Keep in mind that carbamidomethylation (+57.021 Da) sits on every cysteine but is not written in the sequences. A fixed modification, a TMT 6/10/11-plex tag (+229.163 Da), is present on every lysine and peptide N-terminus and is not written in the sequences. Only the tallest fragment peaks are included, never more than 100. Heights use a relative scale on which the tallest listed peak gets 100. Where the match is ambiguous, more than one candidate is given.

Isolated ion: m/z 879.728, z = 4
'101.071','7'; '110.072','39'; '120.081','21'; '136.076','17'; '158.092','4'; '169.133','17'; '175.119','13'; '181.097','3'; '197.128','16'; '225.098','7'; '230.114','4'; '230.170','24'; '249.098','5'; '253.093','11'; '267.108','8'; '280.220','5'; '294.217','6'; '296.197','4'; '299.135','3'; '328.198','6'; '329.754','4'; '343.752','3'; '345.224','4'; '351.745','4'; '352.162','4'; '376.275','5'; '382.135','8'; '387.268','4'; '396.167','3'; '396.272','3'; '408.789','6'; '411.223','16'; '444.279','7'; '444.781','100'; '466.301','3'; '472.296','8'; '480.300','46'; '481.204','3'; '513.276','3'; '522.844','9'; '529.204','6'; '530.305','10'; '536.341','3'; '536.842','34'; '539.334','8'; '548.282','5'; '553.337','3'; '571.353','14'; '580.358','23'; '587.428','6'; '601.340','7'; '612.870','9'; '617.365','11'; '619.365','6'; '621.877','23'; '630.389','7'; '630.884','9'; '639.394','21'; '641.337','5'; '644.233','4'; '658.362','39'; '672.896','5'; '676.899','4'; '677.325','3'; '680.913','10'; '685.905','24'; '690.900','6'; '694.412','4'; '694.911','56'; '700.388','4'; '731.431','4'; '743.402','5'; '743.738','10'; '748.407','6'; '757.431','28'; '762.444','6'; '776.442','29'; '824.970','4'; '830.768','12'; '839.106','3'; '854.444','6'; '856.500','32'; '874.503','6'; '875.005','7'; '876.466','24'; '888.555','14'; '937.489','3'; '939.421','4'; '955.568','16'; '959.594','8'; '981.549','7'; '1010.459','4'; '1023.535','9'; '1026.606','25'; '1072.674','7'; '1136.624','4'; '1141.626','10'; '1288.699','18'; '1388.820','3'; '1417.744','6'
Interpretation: KVSDAISTQYPVVDHEFDAVVVGAGGAGLR, probability 99%
Cleavages seen: 25 of 29; Organism: Mus musculus; Residues the ladder does not order: V13-D14, G25-A27, G28-L29
Fragment ions:
101.071: imm Q
110.072: imm H
120.081: imm F
136.076: imm Y
158.092: y1-NH3
169.133: int(PV-CO)
175.119: y1
197.128: int(PV)
225.098: int(DH-CO)
230.114: int(TQ)
230.170: whole tag
249.098: int(HE-H2O)
253.093: int(DH)
267.108: int(HE)
294.217: b1^2
296.197: int(PVV)
328.198: y3-NH3
343.752: b2^2
345.224: y3
352.162: int(VDH)
382.135: int(DHE)
387.268: b3^2
411.223: int(PVVD)
444.781: b4^2
480.300: b5^2
481.204: int(VDHE)
513.276: y6-NH3
529.204: int(DHEF)
530.305: y6
536.842: b6^2
548.282: int(PVVDH)
571.353: b7-H2O^2
580.358: b7^2
587.428: b1
601.340: y7
621.877: b8-H2O^2
630.884: b8^2
641.337: y8-NH3
658.362: y8
677.325: int(PVVDHE)
685.905: b9-H2O^2
694.911: b9^2
700.388: b15^3
743.402: b16^3
743.738: b16^3 isotope
757.431: y9
776.442: b10^2
824.970: b11^2
830.768: b18^3
854.444: b19^3
856.500: y10
874.503: b12^2
875.005: b12^2 isotope
888.555: b4
955.568: y11
959.594: b5
981.549: b14^2
1026.606: y12
1072.674: b6
1141.626: y13
1288.699: y14
1388.820: b9
1417.744: y15

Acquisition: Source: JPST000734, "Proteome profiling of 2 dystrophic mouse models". The sample originates from Mus musculus. Proteome profiling of tibialis anterior muscle from wild-type C57BL/6 mice and two dystrophin-deficient Duchenne muscular dystrophy models (mdx and mdx52) at three ages, with three mice per group. Each age was analysed as one TMT10 set containing all three genotypes, then fractionated by peptide isoelectric focusing. Sample details: strain: C57BL/6 background; material: tibialis anterior muscle; health: mixed: healthy and Duchenne muscular dystrophy models; multiplexed genotypes: wild type, mdx, mdx52 (3 mice each); fraction: IEF fraction 64. The protein sample was treated with trypsin for digestion. Instrument and fragmentation method: Q Exactive, HCD.